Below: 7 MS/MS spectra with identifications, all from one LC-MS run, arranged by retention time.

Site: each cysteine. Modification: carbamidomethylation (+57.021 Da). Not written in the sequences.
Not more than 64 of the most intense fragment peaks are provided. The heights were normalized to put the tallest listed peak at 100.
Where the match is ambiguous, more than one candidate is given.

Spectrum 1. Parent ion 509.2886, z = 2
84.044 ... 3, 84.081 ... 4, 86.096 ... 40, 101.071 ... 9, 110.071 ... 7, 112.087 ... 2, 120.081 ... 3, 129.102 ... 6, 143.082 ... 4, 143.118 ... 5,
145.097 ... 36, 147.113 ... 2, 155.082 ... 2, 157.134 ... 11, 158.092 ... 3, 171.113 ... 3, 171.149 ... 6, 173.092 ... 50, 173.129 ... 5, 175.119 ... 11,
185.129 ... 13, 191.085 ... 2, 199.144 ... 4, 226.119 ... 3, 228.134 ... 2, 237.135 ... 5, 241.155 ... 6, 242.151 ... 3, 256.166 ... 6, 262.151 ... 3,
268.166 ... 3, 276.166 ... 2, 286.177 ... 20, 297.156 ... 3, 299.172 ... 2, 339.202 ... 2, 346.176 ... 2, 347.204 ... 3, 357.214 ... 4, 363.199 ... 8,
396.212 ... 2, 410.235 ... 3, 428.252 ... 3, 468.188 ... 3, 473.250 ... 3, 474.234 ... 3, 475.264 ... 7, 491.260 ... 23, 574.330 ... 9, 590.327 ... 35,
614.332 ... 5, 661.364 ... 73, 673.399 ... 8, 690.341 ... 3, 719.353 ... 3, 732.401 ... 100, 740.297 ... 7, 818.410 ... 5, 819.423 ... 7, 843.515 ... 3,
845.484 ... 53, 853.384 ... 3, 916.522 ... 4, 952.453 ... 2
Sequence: TALAAVQSTR, probability 99%
Elemental formula: C42H76N14O15; Monoisotopic mass: 1016.5615 Da
Peak identities: 732.401 y7; 661.364 y6; 845.484 y8; 173.092 b2; 86.096 Imm-L/I; 145.097 a2; 590.327 y5; 491.260 y4; 286.177 b3; 185.129 int AL; 175.119 y1; 157.134 int AL-CO; 101.071 Imm-Q; 363.199 y3; 256.166 int ALA; 143.118 int AV-CO; 143.082 int AA; 357.214 b4; 916.522 y9; 84.044 Imm-Q-NH3; 268.166 b3-H2O; 171.113 int AV; 474.234 y4-NH3; 242.151 int AAV; 428.252 b5; 158.092 y1-NH3; 473.250 y4-H2O; 228.134 int VQ; 276.166 y2; 339.202 b4-H2O; 112.087 Imm-R-NH3; 299.172 int AVQ; 155.082 b2-H2O; 346.176 y3-NH3

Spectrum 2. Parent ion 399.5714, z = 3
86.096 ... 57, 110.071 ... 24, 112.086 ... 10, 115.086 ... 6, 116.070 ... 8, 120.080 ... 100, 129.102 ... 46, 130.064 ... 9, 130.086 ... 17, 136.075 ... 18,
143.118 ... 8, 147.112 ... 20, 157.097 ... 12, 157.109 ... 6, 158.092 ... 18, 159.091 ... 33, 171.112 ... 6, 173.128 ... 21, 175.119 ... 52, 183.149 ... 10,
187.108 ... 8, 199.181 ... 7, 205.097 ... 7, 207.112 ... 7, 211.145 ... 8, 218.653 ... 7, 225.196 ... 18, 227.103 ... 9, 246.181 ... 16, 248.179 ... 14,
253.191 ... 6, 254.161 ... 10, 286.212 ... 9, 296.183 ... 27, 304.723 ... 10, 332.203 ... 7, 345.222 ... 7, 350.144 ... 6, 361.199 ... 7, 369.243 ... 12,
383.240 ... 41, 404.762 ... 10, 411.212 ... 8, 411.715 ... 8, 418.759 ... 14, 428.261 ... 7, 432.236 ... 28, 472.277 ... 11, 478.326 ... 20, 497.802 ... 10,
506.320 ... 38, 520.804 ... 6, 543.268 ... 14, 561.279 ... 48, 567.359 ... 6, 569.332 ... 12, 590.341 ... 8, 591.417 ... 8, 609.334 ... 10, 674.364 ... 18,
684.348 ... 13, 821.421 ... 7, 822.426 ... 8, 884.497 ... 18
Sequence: RRPLIEAWR, probability 99%
Elemental formula: C54H89N19O12; Monoisotopic mass: 1195.6938 Da
Peak identities: 86.096 Imm-L/I; 175.119 y1; 561.279 y4; 383.240 b6^2; 506.320 b4-NH3; 159.091 Imm-W; 432.236 y3; 296.183 b2-NH3; 884.497 y7; 674.364 y5; 158.092 y1-NH3; 543.268 y4-H2O; 418.759 b7^2; 183.149 int PL-CO; 254.161 int RP; 112.086 Imm-R-NH3; 211.145 int PL; 361.199 y2; 157.109 b2^2; 520.804 y8^2

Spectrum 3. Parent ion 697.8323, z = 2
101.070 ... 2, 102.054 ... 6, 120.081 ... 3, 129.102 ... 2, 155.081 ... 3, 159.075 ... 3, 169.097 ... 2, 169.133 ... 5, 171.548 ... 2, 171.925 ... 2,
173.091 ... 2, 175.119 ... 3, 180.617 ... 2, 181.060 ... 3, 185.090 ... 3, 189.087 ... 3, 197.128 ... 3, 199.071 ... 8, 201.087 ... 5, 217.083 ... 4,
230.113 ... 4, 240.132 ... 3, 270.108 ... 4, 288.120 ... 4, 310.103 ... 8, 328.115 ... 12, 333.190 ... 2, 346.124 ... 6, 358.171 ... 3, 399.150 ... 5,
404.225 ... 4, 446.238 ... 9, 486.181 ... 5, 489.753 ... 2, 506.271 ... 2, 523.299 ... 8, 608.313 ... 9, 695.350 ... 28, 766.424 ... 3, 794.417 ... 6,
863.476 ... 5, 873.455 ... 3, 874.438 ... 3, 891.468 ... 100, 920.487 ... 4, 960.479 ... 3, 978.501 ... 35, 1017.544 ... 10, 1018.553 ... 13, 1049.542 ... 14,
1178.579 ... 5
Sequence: ESEASPVSGFATGR, probability 99%
Elemental formula: C58H91N17O23; Monoisotopic mass: 1393.6474 Da
Peak identities: 891.468 y9; 978.501 y10; 695.350 y7; 1049.542 y11; 328.115 b3-H2O; 608.313 y6; 446.238 y9^2; 199.071 b2-H2O; 794.417 y8; 102.054 a1; 346.124 b3; 486.181 b5-H2O; 1178.579 y12; 399.150 b4-H2O; 201.087 int EA; 169.133 int PV-CO; 404.225 y4; 270.108 int SEA-H2O; 217.083 b2; 288.120 int SEA; 155.081 int AT-H2O; 159.075 int AS; 120.081 Imm-F; 185.090 int SP; 189.087 a2; 175.119 y1; 874.438 y9-NH3; 873.455 y9-H2O; 197.128 int PV; 489.753 y10^2; 333.190 y3; 173.091 int AT
Another precursor seems to contribute: TQQLSANSAATPGPAATPPGPR/3 at m/z 697.36, with 230.113 b2; 358.171 b3; 523.299 y5; 766.424 y8; 863.476 y9; 1017.544 y11

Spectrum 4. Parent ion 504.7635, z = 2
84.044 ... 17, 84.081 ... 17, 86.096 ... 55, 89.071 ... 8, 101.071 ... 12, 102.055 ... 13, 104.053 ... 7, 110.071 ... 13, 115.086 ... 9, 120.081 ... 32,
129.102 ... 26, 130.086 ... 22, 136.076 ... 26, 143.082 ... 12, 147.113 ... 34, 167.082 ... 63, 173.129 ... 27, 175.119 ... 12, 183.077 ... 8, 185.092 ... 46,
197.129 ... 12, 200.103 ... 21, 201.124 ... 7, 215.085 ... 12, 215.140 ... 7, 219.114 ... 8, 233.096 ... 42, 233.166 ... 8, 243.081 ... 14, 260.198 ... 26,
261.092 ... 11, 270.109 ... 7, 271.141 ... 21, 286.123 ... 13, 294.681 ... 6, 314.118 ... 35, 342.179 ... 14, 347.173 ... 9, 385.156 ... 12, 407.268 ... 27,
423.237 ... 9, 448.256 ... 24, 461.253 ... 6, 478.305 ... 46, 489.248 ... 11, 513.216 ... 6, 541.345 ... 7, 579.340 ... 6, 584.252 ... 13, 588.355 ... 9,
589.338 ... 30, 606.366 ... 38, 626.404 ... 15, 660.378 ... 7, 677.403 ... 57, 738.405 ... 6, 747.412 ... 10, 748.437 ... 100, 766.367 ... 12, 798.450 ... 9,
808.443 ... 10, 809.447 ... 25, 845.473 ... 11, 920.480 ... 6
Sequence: EMAAQAFLK, probability 99%
Elemental formula: C45H73N11O13S; Monoisotopic mass: 1007.5110 Da
Peak identities: 748.437 y7; 677.403 y6; 86.096 Imm-L/I; 478.305 y4; 233.096 a2; 606.366 y5; 314.118 b3-H2O; 147.113 y1; 120.081 Imm-F; 589.338 y5-NH3; 407.268 y3; 129.102 y1-H2O; 260.198 y2; 130.086 y1-NH3; 200.103 int AQ; 271.141 int AAQ; 84.081 Imm-K-NH3; 84.044 Imm-E-H2O; 243.081 b2-H2O; 342.179 int AAQA; 102.055 a1; 584.252 b6-H2O; 385.156 b4-H2O; 101.071 Imm-Q; 143.082 int AA; 261.092 b2; 347.173 int QAF; 115.086 int AA-CO; 219.114 int AF; 660.378 y6-NH3; 104.053 Imm-M; 513.216 b5-H2O

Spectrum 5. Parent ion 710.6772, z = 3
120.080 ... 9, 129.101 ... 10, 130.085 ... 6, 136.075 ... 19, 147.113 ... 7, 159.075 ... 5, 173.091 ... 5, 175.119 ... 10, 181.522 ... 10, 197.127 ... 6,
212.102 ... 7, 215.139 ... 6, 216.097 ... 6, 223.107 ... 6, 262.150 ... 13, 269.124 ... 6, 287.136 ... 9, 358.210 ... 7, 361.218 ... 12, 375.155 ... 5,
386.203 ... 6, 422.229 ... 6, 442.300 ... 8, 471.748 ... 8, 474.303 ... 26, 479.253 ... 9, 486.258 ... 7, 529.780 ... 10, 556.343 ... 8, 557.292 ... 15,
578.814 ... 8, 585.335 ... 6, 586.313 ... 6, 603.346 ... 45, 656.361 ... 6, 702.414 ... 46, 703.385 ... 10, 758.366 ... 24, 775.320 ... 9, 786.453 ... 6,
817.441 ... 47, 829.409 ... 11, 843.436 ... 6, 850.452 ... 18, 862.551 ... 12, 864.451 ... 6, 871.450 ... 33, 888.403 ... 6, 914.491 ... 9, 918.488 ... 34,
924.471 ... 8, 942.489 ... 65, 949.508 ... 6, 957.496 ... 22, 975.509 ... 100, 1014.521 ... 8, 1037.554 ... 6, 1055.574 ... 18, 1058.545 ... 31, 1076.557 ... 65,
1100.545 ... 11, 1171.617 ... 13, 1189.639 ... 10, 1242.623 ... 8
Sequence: STSQQNEIAASYFM(+15.99)NPVVK, probability 90%
Elemental formula: C92H144N24O32S; Monoisotopic mass: 2129.0099 Da
Peak identities: 136.075 Imm-Y; 850.452 y7; 1100.545 y9; 703.385 y6; 129.101 y1-H2O; 120.080 Imm-F; 775.320 b7; 442.300 y4; 556.343 y5; 1242.623 y11; 147.113 y1; 130.085 y1-NH3; 786.453 y7-CH4SO; 888.403 b8
Another precursor seems to contribute: ATNVKDEIALTGTDVELVSR/3 at m/z 711.05, with 173.091 b2; 175.119 y1; 262.150 y2; 287.136 b3; 361.218 y3; 386.203 b4; 474.303 y4; 603.346 y5; 702.414 y6; 758.366 b7; 817.441 y7; 871.450 b8; 918.488 y8; 942.489 b9; 975.509 y9; 1055.574 b10; 1076.557 y10; 1189.639 y11

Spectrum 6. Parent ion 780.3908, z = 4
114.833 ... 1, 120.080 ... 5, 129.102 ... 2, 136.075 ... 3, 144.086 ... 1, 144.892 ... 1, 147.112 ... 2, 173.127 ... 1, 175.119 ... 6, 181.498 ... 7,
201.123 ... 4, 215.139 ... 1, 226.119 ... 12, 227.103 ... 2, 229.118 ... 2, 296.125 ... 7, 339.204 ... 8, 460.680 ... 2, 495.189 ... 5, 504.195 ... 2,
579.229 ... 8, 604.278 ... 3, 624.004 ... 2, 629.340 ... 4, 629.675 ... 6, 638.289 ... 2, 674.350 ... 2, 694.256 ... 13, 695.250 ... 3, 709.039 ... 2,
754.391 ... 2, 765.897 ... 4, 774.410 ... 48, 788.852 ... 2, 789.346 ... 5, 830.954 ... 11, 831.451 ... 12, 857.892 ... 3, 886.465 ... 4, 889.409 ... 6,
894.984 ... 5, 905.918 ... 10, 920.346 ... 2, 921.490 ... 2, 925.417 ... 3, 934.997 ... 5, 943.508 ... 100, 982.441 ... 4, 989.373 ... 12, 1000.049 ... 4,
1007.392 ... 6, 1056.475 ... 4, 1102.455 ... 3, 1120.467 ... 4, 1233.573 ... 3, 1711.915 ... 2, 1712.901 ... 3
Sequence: M(+15.99)AM(+15.99)NVDPESLLPQLPSPNELRPFPTHR, probability 90%
Elemental formula: C136H216N38O42S2; Monoisotopic mass: 3117.5376 Da
Peak identities: 943.508 y16^2; 774.410 y13^2; 694.256 b6; 831.451 y14^2 M+1; 989.373 b9-H2O; 226.119 int PQ; 830.954 y14^2; 579.229 b5; 339.204 int LPQ; 629.675 y16^3 M+1; 1007.392 b9; 175.119 y1; 934.997 y16-NH3^2; 894.984 y15^2; 120.080 Imm-F; 886.465 y15-NH3^2; 1000.049 y17^2; 201.123 int SL; 1120.467 b10; 1056.475 b10-CH4SO; 765.897 y13-NH3^2; 629.340 y16^3; 1102.455 b10-H2O; 920.346 b8; 227.103 int PE

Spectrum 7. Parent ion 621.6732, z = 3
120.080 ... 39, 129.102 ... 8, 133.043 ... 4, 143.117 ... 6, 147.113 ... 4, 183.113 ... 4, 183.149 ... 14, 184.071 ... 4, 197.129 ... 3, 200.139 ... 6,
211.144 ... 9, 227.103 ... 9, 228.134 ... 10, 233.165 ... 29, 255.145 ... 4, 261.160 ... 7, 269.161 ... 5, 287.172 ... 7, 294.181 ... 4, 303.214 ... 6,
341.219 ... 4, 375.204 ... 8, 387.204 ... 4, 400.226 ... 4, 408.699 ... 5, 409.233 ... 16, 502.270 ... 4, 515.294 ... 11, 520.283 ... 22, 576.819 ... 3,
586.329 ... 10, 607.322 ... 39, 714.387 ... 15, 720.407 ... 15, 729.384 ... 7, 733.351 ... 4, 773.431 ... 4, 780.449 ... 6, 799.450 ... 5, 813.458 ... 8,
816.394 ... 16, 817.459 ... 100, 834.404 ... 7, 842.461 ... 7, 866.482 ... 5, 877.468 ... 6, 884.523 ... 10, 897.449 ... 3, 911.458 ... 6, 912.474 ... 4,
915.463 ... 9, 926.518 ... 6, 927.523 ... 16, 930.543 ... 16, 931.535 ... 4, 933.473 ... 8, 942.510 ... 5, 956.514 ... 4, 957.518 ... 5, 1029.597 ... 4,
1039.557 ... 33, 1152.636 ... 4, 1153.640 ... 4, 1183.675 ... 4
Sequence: LGETFGQTVLPLSFTPR, probability 90%
Elemental formula: C86H135N21O25; Monoisotopic mass: 1861.9938 Da
Peak identities: 817.459 y7; 607.322 y5; 120.080 Imm-F; 520.283 y4; 816.394 b8-H2O; 409.233 y7^2; 930.543 y8; 720.407 y6; 183.149 int LP-CO; 915.463 b9-H2O; 211.144 int LP; 933.473 b9; 834.404 b8; 143.117 a2; 799.450 y7-H2O; 733.351 b7; 1029.597 y9; 400.226 y7-H2O^2; 255.145 y2-NH3; 773.431 y14-H2O^2; 502.270 y4-H2O
Another precursor seems to contribute: FLNLIKPVMCILPEVQAPDRK/4 at m/z 621.10, with 147.113 y1; 261.160 b2; 303.214 y2; 375.204 b3; 515.294 y4; 586.329 y5; 714.387 y6; 813.458 y7; 1039.557 y9; 1152.636 y10

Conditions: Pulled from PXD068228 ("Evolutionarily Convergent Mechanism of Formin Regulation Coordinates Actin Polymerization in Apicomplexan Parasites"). Source species: Toxoplasma gondii ME49. Recorded for this sample: strain: ME49; extract: in-gel tryptic digest. For digestion, trypsin was used. Instrument of acquisition: Orbitrap Eclipse.